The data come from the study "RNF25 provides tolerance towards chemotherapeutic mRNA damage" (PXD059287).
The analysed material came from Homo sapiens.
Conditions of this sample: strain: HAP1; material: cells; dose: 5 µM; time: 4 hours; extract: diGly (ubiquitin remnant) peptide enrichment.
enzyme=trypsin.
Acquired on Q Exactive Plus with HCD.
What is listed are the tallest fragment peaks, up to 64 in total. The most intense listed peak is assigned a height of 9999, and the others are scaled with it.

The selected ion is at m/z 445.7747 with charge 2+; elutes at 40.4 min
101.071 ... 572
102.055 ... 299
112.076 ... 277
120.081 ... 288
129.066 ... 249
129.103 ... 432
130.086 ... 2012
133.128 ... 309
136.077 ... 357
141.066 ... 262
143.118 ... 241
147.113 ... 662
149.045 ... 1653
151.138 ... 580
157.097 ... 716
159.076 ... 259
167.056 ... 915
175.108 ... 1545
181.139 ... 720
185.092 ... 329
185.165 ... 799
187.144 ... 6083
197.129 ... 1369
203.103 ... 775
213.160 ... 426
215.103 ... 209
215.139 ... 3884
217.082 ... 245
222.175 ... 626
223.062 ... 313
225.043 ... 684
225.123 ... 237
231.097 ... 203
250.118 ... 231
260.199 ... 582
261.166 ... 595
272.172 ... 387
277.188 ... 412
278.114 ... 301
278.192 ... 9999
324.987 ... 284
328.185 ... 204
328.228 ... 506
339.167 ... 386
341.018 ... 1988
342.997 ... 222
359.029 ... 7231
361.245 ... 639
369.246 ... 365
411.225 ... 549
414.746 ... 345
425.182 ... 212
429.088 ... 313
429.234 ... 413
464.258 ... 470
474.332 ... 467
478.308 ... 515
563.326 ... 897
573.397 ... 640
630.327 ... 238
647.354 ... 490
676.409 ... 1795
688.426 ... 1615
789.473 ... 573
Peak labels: y1 +R(+6.02) (181.139), y2 +P (278.192), y4 +AD (464.258), y5 +V (563.326), y6 +L (676.409), b2 +TL (215.139), b3 +L (328.228), y2-NH3 (261.166), b2-H2O (197.129), a2 (187.144), LV-CO internal (185.165), LV internal (213.160)
Call: TLLVADPR(+6.02)
ID confidence: almost certain, 99%
Mods: a heavy SILAC label on R8 | Molecular formula: C33[13C]6H69N11O12 | Theoretical neutral mass: 889.5328 Da | Intensity explained: 44% | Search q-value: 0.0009 | Protein match: Small ribosomal subunit protein uS9 (RPS16, P62249) | Location: 118-125 | Residues the ladder does not order: T1-L2, A5-D6